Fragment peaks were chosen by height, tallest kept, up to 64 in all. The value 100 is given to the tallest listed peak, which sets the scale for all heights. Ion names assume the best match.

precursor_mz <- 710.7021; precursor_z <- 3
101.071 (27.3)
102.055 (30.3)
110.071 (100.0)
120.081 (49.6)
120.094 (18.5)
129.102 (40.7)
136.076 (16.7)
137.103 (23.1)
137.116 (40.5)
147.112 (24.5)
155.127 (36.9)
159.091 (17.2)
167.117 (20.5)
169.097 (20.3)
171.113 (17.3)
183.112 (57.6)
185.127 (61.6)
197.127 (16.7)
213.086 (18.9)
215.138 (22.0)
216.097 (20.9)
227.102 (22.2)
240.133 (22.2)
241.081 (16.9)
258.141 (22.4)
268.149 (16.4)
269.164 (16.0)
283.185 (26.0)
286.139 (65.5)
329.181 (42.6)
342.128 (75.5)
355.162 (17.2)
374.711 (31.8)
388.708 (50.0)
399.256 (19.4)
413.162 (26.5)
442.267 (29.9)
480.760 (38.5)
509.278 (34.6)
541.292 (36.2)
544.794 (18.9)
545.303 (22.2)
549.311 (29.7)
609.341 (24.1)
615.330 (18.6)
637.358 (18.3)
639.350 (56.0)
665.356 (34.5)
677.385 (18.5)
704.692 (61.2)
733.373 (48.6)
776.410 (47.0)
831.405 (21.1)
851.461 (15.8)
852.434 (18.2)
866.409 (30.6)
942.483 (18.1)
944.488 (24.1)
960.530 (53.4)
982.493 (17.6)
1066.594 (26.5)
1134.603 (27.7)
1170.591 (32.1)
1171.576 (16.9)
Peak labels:
y1	185.127
y3	399.256
y5	615.330
y7	831.405
y8	944.488
y10	1170.591
y12(2+)	733.373
y16(2+)	982.493
b5	665.356
b7(2+)	480.760
b14(2+)	866.409
y1-18	167.117
b7-18	942.483
precursor-18(3+)	704.692
imm. Q	101.071
imm. E	102.055
Best candidate: R[+10.0083]QLQEER[+10.0083]PELSESELTR[+10.0083]
How sure: high, 99%
Chemical formula: C68[13C]18H146N16[15N]12O33; Mass error: -0.5 ppm; Cleavages seen: 8 of 16; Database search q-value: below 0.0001; Protein match: Nucleolar transcription factor 1 (UBTF, P17480); Residues the ladder does not order: Q2-E5, E6-R7, P8-E9, S11-E12, S13-E14, L15-T16

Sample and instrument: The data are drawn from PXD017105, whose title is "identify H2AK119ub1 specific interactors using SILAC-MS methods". The biological material was derived from Homo sapiens. Proteins were cut into peptides with trypsin. The peptide ions were fragmented by HCD; the mass spectrometer was Q Exactive.